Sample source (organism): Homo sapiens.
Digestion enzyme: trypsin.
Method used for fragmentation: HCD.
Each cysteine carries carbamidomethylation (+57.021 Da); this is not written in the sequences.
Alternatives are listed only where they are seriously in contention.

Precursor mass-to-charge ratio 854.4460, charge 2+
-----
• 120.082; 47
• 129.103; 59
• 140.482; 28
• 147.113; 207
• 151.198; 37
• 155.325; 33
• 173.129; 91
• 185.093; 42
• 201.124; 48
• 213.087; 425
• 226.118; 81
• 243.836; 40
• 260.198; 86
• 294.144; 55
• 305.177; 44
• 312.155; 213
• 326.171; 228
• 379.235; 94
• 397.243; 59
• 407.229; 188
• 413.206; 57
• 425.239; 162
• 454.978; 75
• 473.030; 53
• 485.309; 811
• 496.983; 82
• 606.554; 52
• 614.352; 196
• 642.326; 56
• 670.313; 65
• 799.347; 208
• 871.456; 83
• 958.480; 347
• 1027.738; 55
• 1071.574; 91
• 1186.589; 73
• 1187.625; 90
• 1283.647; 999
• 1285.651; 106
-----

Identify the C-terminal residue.
K, that is, lysine.

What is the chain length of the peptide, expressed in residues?
Residue count: 15.

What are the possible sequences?
1. [Gln->pyro-Glu]-QISLPDLSQEEPQLK: firm, 99%

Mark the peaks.
- y1, 147.113
- y2, 260.198
- y4, 485.309
- y5, 614.352
- y7, 871.456
- y8, 958.480
- y9, 1071.574
- y10, 1186.589
- y11, 1283.647
- y11²⁺, 642.326
- b3, 312.155
- b4, 425.239
- y1-H2O, 129.103
- b3-H2O, 294.144
- b4-H2O, 407.229
- a4, 397.243
- internal IS-CO, 173.129
- internal PD-CO, 185.093
- internal IS, 201.124
- internal PD, 213.087
- internal PQ, 226.118
- internal LPD, 326.171
- internal SLPD, 413.206

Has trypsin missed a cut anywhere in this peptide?
The peptide contains none.